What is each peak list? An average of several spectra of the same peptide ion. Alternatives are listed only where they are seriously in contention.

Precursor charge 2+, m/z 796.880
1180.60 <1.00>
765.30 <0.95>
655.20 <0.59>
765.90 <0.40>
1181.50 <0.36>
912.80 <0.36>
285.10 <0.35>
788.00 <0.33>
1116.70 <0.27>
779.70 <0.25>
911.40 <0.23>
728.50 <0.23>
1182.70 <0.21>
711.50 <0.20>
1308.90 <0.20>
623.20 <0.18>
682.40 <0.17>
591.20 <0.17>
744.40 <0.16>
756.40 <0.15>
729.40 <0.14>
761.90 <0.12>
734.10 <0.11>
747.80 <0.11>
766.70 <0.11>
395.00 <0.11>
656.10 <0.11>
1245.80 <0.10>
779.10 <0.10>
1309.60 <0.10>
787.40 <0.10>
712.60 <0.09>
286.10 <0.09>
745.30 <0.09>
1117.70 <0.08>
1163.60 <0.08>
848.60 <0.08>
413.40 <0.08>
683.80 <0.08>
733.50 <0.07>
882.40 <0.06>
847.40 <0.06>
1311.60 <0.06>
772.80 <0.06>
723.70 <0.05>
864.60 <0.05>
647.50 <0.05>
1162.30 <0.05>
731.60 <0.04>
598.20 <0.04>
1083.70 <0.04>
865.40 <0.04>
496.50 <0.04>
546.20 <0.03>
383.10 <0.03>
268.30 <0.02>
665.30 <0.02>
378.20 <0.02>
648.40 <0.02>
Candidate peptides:
1) HFKPGDTVPEM(ox)YR	firm, 99%
Elemental formula: C71H105N19O21S
Explained intensity: 55%
Backbone bonds with an ion: 6 of 12
Protein: Nickel/cobalt homeostasis protein RcnB (rcnB, P64534)
Location: 48-60
Species: Escherichia coli
Order not shown by the fragments: G5-D6, T7-V8, P9-R13
Fragment assignments: 285.10 [b(2)]; 413.40 [b(3)]; 591.20 [y(10)++]; 655.20 [y(11)++]; 665.30 [b(6)-NH3]; 682.40 [b(6)]; 711.50 [y(5)]; 712.60 [y(5) isotope]; 728.50 [y(12)++]; 765.30 [b(7)-H2O]; 788.00 [p-H2O++]; 864.60 [b(8)-H2O]; 882.40 [b(8)]; 911.40 [y(7)]; 1083.70 [y(9)]; 1163.60 [y(10)-NH3]; 1180.60 [y(10)]; 1181.50 [y(10) isotope]; 1308.90 [y(11)]

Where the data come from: The analysed material came from Escherichia coli. Peptide fragmentation: CID. MS2 resolution: low (0.5 m/z tolerance).